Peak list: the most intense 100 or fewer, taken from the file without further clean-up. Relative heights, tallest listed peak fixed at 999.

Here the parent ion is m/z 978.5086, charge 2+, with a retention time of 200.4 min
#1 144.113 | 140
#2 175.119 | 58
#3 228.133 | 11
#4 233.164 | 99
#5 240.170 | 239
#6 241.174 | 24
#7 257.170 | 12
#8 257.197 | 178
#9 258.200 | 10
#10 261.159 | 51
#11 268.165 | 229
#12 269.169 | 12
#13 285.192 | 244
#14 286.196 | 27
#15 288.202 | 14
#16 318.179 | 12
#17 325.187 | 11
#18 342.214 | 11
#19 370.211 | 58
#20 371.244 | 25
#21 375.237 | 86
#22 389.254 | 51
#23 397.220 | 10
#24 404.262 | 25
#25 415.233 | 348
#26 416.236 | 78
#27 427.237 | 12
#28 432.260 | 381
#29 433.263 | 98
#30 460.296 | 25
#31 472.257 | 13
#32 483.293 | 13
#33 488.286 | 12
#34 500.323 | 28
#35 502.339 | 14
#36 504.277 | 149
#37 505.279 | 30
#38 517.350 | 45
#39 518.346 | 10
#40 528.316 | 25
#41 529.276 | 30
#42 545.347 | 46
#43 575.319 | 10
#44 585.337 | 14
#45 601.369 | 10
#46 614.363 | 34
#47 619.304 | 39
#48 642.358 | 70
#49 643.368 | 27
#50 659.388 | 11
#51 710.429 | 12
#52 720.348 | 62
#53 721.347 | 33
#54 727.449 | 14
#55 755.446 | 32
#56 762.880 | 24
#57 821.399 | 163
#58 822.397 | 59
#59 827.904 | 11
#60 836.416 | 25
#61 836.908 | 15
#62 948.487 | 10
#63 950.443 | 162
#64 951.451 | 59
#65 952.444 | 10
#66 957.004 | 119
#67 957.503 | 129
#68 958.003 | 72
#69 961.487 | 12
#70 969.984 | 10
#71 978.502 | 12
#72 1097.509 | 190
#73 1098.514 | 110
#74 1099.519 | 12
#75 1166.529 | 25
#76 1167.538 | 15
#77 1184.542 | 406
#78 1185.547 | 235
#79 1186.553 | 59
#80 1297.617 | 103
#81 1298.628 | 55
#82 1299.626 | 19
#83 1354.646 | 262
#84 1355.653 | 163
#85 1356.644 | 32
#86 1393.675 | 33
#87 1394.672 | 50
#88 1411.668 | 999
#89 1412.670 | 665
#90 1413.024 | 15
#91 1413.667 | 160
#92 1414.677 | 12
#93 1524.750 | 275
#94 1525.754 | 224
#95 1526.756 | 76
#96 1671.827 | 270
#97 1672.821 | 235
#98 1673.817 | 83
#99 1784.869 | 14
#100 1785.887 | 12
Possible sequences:
  (carb)-KLFIGGLSFETTDESLR (0.99)
Molecular formula: C87H138N22O29 | Neutral mass: 1955.003 Da | Stretches of unproven order: K1-L2
Ions assigned:
| m/z | ion |
|---|---|
| 175.119 | y1 |
| 288.202 | y2 |
| 375.237 | y3 |
| 504.277 | y4 |
| 619.304 | y5 |
| 720.348 | y6 |
| 821.399 | y7 |
| 950.443 | y8 |
| 1097.509 | y9 |
| 1184.542 | y10 |
| 1297.617 | y11 |
| 1354.646 | y12 |
| 1411.668 | y13 |
| 1524.750 | y14 |
| 762.880 | y14^2 |
| 1671.827 | y15 |
| 836.416 | y15^2 |
| 285.192 | b2 |
| 432.260 | b3 |
| 545.347 | b4 |
| 659.388 | b6 |
| 1166.529 | y10-H2O |
| 827.904 | y15-NH3^2 |
| 268.165 | b2-NH3 |
| 415.233 | b3-NH3 |
| 528.316 | b4-NH3 |
| 585.337 | b5-NH3 |
| 642.358 | b6-NH3 |
| 755.446 | b7-NH3 |
| 144.113 | a1 |
| 257.197 | a2 |
| 404.262 | a3 |
| 517.350 | a4 |
| 969.984 | precursor-NH3^2 |
| 978.502 | precursor^2 |
| 228.133 | internal-IGG |
| 233.164 | internal-LF-CO |
| 261.159 | internal-LF |
| 318.179 | internal-FIG |
| 258.200 | a2 M+1 |
| 269.169 | b2-NH3 M+1 |
| 286.196 | b2 M+1 |
| 416.236 | b3-NH3 M+1 |
| 433.263 | b3 M+1 |
| 505.279 | y4 M+1 |
| 721.347 | y6 M+1 |
| 822.397 | y7 M+1 |
| 951.451 | y8 M+1 |
| 1098.514 | y9 M+1 |
| 1099.519 | y9 M+2 |
| 1167.538 | y10-H2O M+1 |
| 1185.547 | y10 M+1 |
| 1186.553 | y10 M+2 |
| 1298.628 | y11 M+1 |
| 1299.626 | y11 M+2 |
| 1355.653 | y12 M+1 |
| 1412.670 | y13 M+1 |
| 1413.667 | y13 M+2 |
| 1414.677 | y13 M+3 |
| 1525.754 | y14 M+1 |
| 1526.756 | y14 M+2 |
| 1672.821 | y15 M+1 |
| 1673.817 | y15 M+2 |

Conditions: Sample organism: Homo sapiens. Sample details: strain: LoVo. Protein digestion was performed with trypsin. Fragment ions were generated by HCD.